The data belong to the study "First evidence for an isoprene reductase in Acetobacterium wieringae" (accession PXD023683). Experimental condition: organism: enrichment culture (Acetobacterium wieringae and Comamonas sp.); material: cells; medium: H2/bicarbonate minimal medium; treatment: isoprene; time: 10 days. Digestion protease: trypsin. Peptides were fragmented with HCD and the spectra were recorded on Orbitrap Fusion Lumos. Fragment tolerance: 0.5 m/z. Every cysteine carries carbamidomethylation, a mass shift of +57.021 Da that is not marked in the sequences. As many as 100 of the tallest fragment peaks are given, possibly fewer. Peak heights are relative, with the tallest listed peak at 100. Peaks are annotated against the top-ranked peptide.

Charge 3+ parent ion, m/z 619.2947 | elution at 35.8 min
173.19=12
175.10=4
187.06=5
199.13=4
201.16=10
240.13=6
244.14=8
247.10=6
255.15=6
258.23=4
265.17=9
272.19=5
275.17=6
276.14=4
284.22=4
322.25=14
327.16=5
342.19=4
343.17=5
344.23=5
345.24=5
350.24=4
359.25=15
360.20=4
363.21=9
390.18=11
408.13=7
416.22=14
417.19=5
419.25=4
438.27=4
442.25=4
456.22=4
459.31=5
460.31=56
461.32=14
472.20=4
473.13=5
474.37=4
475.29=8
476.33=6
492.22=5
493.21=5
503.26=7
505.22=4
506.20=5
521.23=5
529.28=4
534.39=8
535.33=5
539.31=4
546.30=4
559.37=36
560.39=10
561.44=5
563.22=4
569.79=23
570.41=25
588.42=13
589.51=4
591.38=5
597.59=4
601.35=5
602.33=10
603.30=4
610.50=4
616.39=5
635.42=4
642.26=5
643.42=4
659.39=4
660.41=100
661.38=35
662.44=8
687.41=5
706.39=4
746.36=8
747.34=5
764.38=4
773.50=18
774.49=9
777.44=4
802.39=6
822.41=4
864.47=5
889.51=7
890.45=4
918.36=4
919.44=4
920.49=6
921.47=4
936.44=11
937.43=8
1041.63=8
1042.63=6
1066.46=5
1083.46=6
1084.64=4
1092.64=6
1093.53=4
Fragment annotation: y1+ (175.10), a2+ (265.17), y2+ (272.19), b2-H2O+ (275.17), y3+ (359.25), y3+ iso1 (360.20), b3-H2O+ (390.18), b3+ (408.13), y4-H2O+ (442.25), y4+ (460.31), y4+ iso1 (461.32), b4-H2O+ (503.26), b4+ (521.23), y5+ (559.37), y5+ iso1 (560.39), y11-H2O++ (602.33), y6+ (660.41), y6+ iso1 (661.38), b6-H2O+ (746.36), b6+ (764.38), y7+ (773.50), y7+ iso1 (774.49), y8+ (920.49), y8+ iso1 (921.47), b8+ (936.44), b8+ iso1 (937.43), b9+ (1083.46), b9+ iso1 (1084.64), y10+ (1092.64), y10+ iso1 (1093.53)
Assignment: EYDINEGDFITVTSPR
How sure: 99%
Modifications: none
Chemical formula: C81H122N20O30
Explained intensity: 50%
Cleavages seen: 11 of 15
Order not fixed by the main ion series: E1-D3, N5-E6, G7-D8